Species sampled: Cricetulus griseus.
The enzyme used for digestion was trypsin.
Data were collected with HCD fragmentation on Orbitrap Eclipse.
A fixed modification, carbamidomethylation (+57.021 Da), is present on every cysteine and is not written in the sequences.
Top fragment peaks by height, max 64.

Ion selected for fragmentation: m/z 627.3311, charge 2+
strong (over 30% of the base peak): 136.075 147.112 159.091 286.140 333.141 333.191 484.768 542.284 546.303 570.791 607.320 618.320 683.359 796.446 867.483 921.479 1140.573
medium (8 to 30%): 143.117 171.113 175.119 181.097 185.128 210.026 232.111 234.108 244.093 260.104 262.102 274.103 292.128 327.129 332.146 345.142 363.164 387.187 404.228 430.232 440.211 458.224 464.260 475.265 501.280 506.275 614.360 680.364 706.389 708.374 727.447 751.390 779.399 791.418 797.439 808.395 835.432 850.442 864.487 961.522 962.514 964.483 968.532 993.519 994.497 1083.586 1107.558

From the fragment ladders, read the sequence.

Neutral precursor mass: 1252.648 Da, from m/z 627.3311 at charge 2+.

y series from the C-terminal end, starting value H2O + H+ (19.018):
y1 147.112: +128.094 = K
y2 333.191: +186.079 = W
y3 404.228: +71.037 = A
y4 475.265: +71.037 = A
y5 546.303: +71.038 = A
y6 683.359: +137.056 = H
y7 796.446: +113.087 = L/I
y8 867.483: +71.037 = A
y9 968.532: +101.049 = T
y11 1140.573: +172.041 = a gap, perhaps D + G
Gap between the last y ion and the whole peptide (MH+): 113.08 = L/I

b ions in order from the N-terminus, measured from a proton (1.007):
b2 171.113: +170.106 = a gap, perhaps A + V, or G + L/I
b3 286.140: +115.027 = D
b4 387.187: +101.047 = T
b5 458.224: +71.037 = A
b7 708.374: +250.150 = a gap, perhaps H + L/I
b8 779.399: +71.025 = A
b9 850.442: +71.043 = A
b10 921.479: +71.037 = A
b11 1107.558: +186.079 = W
Spacing between the final b ion and MH+ minus water: 128.09 = K

Across the two ladders, b 171.113 to the complement of y 1140.573: 57.02 = G

The peptide comes out as LGDTALHAAAWK, calculated mass 1252.656 Da. The masses do not tell L from I, so that choice is not read from the ladders.

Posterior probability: 0.99
Ion assignments:
- 143.117: a2
- 147.112: y1
- 159.091: W immonium
- 171.113: b2
- 185.128: AL internal
- 274.103: GDT internal
- 286.140: b3
- 333.191: y2
- 345.142: GDTA internal
- 387.187: b4
- 404.228: y3
- 430.232: a5
- 440.211: b5-H2O
- 458.224: b5
- 475.265: y4
- 484.768: y9(2+)
- 542.284: y10(2+)
- 546.303: y5
- 570.791: y11(2+)
- 683.359: y6
- 708.374: b7
- 779.399: b8
- 796.446: y7
- 850.442: b9
- 867.483: y8
- 921.479: b10
- 968.532: y9
- 1107.558: b11
- 1140.573: y11